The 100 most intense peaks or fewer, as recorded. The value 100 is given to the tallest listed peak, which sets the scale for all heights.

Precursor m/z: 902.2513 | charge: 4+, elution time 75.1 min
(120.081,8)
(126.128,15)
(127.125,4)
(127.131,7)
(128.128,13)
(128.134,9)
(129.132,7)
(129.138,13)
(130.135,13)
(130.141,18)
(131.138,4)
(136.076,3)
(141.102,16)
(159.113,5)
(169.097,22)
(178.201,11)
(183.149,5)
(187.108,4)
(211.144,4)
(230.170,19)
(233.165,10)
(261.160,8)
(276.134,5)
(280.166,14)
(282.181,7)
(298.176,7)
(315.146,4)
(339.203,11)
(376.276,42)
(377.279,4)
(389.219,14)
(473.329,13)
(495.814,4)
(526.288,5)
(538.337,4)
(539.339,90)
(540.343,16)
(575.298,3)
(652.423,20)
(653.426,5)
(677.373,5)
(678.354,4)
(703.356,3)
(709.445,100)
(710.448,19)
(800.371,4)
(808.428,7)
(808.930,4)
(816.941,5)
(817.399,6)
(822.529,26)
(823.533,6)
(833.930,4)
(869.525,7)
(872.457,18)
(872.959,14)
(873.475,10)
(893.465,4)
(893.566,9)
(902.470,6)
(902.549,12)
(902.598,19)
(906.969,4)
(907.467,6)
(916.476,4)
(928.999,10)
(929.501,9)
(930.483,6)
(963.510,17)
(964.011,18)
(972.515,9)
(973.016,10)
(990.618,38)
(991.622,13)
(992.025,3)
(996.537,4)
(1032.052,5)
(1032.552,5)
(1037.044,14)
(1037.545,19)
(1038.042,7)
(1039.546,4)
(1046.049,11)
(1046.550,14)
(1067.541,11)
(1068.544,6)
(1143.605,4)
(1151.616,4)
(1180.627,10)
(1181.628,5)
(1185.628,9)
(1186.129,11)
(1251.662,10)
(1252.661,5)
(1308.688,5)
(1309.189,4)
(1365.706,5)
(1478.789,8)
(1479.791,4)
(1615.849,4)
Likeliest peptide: IFQWQNIHLAGGLHQLSFPLSVEPALGIYK[TMT6plex]
Probability correct: 99%
PTMs: a TMT 6/10/11-plex tag on K30 | Elemental formula: C169[13C]4H262N41[15N]O42 | Monoisotopic mass: 3604.9761 Da | Precursor error: -0.0 ppm | Bonds covered: 24 of 29 | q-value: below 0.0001 | Measured neutral mass: 3604.976 Da | Order not fixed by the main ion series: I1-F2, P19-E23
Peaks accounted for: 376.28 (y1+ +K[TMT6plex]); 539.34 (y2+ +Y); 652.42 (y3+ +I); 709.45 (y4+ +G); 822.53 (y5+ +L); 893.57 (y6+ +A); 990.62 (y7+ +P); 495.81 (y7++); 261.16 (b2+ +IF); 389.22 (b3+ +Q); 575.30 (b4+ +W); 703.36 (b5+ +Q); 817.40 (b6+ +N); 930.48 (b7+ +I); 1067.54 (b8+ +H); 1180.63 (b9+ +L); 1251.66 (b10+ +A); 1308.69 (b11+ +G); 1365.71 (b12+ +G); 1478.79 (b13+ +L); 1615.85 (b14+ +H); 808.43 (b14++); 872.46 (b15++ +Q); 929.00 (b16++ +L); 972.52 (b17++ +S); 1046.05 (b18++ +F); 800.37 (b6-NH3+); 963.51 (b17-H2O++); 1037.04 (b18-H2O++); 1185.63 (b21-H2O++); 233.17 (a2+); 1039.55 (a8+); 141.10 (int(PA-CO)); 159.11 (int(SV-CO)); 169.10 (int(PA)); 183.15 (int(PL-CO)); 187.11 (int(SV)); 211.14 (int(PL)); 276.13 (int(FQ)); 280.17 (int(PLS-H2O)); 282.18 (int(PAL)); 298.18 (int(PLS)); 315.15 (int(QW)); 339.20 (int(PALG)); 526.29 (int(PLSVE)); 120.08 (F immonium); 136.08 (Y immonium); 230.17 (whole tag); 126.13 (reporter ion); 127.13 (reporter ion); 127.13 (reporter ion); 128.13 (reporter ion); 128.13 (reporter ion); 129.13 (reporter ion); 129.14 (reporter ion); 130.14 (reporter ion); 130.14 (reporter ion); 131.14 (reporter ion); 377.28 (y1+ isotope); 540.34 (y2+ isotope); 653.43 (y3+ isotope); 710.45 (y4+ isotope); 808.93 (b14++ isotope); 823.53 (y5+ isotope); 872.96 (b15++ isotope); 929.50 (b16++ isotope); 964.01 (b17-H2O++ isotope); 973.02 (b17++ isotope); 991.62 (y7+ isotope); 1037.55 (b18-H2O++ isotope); 1038.04 (b18-H2O++ 2nd isotope); 1046.55 (b18++ isotope); 1068.54 (b8+ isotope); 1181.63 (b9+ isotope); 1186.13 (b21-H2O++ isotope); 1252.66 (b10+ isotope); 1479.79 (b13+ isotope)

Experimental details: organism=Mus musculus. Recorded for this sample: run type: fraction series; material: liver; genotype: Hlcs floxed; time: 24 h fasted; tmt mix: eGFP-injected control and iCre-injected Hlcs liver knockout; fraction: 12. enzyme=trypsin. The spectra come from Orbitrap Fusion Lumos, and fragmentation was by HCD.